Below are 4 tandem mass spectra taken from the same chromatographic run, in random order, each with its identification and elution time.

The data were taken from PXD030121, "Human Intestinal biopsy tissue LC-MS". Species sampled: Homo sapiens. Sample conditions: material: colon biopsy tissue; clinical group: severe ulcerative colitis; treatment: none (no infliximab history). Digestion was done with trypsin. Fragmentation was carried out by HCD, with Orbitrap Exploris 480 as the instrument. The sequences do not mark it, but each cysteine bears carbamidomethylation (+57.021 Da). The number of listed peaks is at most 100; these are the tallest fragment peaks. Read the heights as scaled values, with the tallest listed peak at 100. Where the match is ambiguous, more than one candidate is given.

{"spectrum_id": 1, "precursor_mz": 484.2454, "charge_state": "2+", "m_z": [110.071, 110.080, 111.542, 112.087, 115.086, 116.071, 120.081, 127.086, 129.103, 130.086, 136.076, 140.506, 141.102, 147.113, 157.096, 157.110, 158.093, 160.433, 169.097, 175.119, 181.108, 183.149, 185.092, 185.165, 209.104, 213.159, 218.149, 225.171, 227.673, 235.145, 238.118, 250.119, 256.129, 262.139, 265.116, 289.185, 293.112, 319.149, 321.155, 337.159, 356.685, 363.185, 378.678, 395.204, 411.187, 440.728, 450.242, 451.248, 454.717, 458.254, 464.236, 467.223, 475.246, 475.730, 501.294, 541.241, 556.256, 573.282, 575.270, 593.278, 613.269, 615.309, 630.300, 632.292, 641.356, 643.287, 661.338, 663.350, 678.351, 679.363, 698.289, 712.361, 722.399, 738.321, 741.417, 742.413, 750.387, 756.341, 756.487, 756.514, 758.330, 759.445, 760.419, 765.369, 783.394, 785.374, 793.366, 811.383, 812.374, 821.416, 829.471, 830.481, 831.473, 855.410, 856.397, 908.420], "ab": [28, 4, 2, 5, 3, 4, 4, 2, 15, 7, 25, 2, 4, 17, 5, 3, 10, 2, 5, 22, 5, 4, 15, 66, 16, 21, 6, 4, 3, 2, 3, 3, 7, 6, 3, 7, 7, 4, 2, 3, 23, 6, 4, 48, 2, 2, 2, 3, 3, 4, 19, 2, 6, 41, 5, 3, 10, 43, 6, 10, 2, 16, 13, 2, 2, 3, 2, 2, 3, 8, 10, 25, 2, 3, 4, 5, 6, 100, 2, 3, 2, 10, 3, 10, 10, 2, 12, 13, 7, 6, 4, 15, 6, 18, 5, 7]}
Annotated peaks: 175.119 = y1+ +R; 615.309 = y5+; 712.361 = y6+ +P; 356.685 = y6++; 783.394 = y7+ +A; 440.728 = y8++ +P; 185.092 = b2+ +SP; 256.129 = b3+ +A; 450.242 = b5+ +PP; 678.351 = b7+ +EV; 793.366 = b8+ +D; 157.110 = y1-H2O+; 158.093 = y1-NH3+; 238.118 = b3-H2O+; 157.096 = a2+; 475.246 = prec-H2O++; 475.730 = prec-NH3++; 112.087 = R-NH3 immonium
Assignment: SPAPPEVDR
Est. probability: 95%
Probable co-eluting peptide: RLGMDGYR (2+), giving 395.204 = y3+; 458.254 = b4+; 573.282 = b5+; 630.300 = b6+; 698.289 = y6+
RT (min): 12.1

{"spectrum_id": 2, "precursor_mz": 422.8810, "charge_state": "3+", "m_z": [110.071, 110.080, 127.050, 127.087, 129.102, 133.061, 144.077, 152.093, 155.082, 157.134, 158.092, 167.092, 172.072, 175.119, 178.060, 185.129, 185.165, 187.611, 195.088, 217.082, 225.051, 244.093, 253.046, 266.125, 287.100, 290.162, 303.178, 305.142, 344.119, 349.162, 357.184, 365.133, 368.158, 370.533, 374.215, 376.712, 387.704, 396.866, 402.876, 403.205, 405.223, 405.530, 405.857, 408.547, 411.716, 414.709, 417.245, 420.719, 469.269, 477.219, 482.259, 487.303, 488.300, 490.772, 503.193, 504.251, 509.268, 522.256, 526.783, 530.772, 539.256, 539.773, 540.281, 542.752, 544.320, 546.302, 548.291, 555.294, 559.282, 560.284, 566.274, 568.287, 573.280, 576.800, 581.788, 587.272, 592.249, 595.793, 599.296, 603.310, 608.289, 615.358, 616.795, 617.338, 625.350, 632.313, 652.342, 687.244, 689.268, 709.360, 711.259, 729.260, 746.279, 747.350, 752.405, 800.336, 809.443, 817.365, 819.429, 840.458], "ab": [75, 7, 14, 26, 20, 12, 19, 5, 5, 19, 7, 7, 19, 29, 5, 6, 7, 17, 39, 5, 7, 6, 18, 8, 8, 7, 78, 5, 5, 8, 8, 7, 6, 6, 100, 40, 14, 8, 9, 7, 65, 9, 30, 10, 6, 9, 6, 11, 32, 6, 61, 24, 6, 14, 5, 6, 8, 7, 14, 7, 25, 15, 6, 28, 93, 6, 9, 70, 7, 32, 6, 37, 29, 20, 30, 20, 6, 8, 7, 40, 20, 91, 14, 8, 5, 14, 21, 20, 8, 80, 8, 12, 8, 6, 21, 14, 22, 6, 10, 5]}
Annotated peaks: 175.119 = y1+ +R; 303.178 = y3+ +GA; 152.093 = y3++; 374.215 = y4+ +A; 187.611 = y4++; 487.303 = y5+ +L; 544.320 = y6+ +G; 615.358 = y7+ +A; 376.712 = y8++ +H; 809.443 = y9+ +G; 405.223 = y9++; 490.772 = y10++ +K[Carbamyl]; 548.291 = y11++ +D; 576.800 = y12++ +G; 172.072 = b2+ +NG; 287.100 = b3+ +D; 158.092 = y1-NH3+; 482.259 = y10-NH3++; 539.773 = y11-NH3++; 568.287 = y12-NH3++; 144.077 = a2+; 157.134 = internal LA-CO; 167.092 = internal GH-CO; 185.129 = internal LA; 195.088 = internal GH; 266.125 = internal GHA; 110.071 = H immonium
Assignment: NGDK[Carbamyl]GHAGLAGAR
Est. probability: 90%
RT (min): 6.2

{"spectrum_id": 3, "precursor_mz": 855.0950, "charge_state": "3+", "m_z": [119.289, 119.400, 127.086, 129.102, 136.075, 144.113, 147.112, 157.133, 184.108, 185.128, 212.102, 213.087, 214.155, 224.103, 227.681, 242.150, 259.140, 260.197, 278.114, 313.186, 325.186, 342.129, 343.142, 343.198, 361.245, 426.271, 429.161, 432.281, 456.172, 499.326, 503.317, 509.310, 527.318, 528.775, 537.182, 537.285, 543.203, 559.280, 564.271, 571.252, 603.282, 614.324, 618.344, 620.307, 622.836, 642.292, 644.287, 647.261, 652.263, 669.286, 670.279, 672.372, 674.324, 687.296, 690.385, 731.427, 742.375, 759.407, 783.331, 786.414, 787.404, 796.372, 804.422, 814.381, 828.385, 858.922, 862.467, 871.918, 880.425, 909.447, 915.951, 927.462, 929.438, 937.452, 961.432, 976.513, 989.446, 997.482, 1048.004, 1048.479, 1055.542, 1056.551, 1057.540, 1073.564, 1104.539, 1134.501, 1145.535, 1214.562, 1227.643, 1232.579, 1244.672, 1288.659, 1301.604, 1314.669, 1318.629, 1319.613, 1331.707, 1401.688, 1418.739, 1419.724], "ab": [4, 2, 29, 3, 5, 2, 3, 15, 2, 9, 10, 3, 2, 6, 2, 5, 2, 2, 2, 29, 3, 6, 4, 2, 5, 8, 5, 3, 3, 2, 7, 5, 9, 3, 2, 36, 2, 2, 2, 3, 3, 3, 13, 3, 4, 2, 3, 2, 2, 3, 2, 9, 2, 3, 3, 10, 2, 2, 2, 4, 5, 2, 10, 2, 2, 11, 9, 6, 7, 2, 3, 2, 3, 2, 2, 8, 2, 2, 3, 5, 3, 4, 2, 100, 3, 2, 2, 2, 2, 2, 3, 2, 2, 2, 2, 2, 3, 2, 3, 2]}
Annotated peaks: 147.112 = y1+ +K; 260.197 = y2+ +L; 361.245 = y3+ +T; 432.281 = y4+ +A; 503.317 = y5+ +A; 618.344 = y6+ +D; 731.427 = y7+ +I; 862.467 = y8+ +M; 976.513 = y9+ +N; 1073.564 = y10+ +P; 537.285 = y10++; 1244.672 = y11+ +K[Carbamyl]; 622.836 = y11++; 1331.707 = y12+ +S; 1418.739 = y13+ +S; 880.425 = y16++ +PDE; 937.452 = y17++ +N; 185.128 = b2+ +AI; 313.186 = b3+ +Q; 426.271 = b4+ +L; 527.318 = b5+ +T; 690.385 = b6+ +Y; 804.422 = b7+ +N; 1145.535 = b10+ +PDE; 1232.579 = b11+ +S; 1319.613 = b12+ +S; 129.102 = y1-H2O+; 1055.542 = y10-H2O+; 1056.551 = y10-NH3+; 528.775 = y10-NH3++; 1227.643 = y11-NH3+; 614.324 = y11-NH3++; 1314.669 = y12-NH3+; 1401.688 = y13-NH3+; 871.918 = y16-NH3++; 509.310 = b5-H2O+; 672.372 = b6-H2O+; 786.414 = b7-H2O+; 787.404 = b7-NH3+; 1214.562 = b11-H2O+; 1301.604 = b12-H2O+; 157.133 = a2+; 499.326 = a5+; 184.108 = internal NP-CO; 212.102 = internal NP; 213.087 = internal PD; 214.155 = internal IQ-CO; 242.150 = internal IQ; 259.140 = internal SK[Carbamyl]; 278.114 = internal YN; 325.186 = internal QLT-H2O; 342.129 = internal PDE; 343.142 = internal PNM; 343.198 = internal QLT; 429.161 = internal PDES; 456.172 = internal NPDE; 571.252 = internal PNMID; 642.292 = internal PNMIDA; 687.296 = internal PDESSK[Carbamyl]; 136.075 = Y immonium
Assignment: AIQLTYNPDESSK[Carbamyl]PNMIDAATLK
Est. probability: 90%
RT (min): 69.2

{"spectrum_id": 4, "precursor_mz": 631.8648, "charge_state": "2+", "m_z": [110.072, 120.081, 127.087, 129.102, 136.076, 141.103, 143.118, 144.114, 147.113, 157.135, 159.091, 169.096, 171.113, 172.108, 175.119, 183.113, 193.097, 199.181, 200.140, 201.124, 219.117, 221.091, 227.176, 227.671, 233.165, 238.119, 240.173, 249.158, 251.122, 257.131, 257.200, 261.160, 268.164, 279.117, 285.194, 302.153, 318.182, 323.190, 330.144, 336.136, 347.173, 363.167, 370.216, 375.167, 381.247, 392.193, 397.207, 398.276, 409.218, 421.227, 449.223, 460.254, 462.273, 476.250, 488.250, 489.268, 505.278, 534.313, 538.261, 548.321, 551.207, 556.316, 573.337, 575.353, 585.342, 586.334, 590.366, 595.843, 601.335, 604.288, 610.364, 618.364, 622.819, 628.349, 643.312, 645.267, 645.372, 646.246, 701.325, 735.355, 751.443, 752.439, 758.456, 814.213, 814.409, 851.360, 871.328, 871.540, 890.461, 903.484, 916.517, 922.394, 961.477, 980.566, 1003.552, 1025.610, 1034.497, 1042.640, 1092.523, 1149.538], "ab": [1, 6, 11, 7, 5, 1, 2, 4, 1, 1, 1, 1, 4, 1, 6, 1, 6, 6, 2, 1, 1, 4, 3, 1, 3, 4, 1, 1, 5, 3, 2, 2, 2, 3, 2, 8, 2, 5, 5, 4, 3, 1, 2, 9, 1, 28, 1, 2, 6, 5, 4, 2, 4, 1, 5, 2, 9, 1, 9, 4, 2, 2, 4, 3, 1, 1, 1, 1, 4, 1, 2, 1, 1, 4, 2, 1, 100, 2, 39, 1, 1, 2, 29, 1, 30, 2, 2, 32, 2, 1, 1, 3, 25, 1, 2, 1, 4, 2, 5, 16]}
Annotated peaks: 175.119 = y1+ +R; 548.321 = y4+ +PYL; 645.372 = y5+ +P; 323.190 = y5++; 758.456 = y6+ +L; 871.540 = y7+ +L; 1042.640 = y8+ +K[Carbamyl]; 221.091 = b2+ +GY; 392.193 = b3+ +K[Carbamyl]; 505.278 = b4+ +L; 618.364 = b5+ +L; 628.349 = y5-NH3+; 1025.610 = y8-NH3+; 375.167 = b3-NH3+; 488.250 = b4-NH3+; 601.335 = b5-NH3+; 193.097 = a2+; 590.366 = a5+; 199.181 = internal LL-CO; 227.176 = internal LL; 257.200 = internal K[Carbamyl]L-CO; 285.194 = internal K[Carbamyl]L; 398.276 = internal K[Carbamyl]LL; 136.076 = Y immonium
Assignment: GYK[Carbamyl]LLPPYLR
Est. probability: 90%
RT (min): 68.7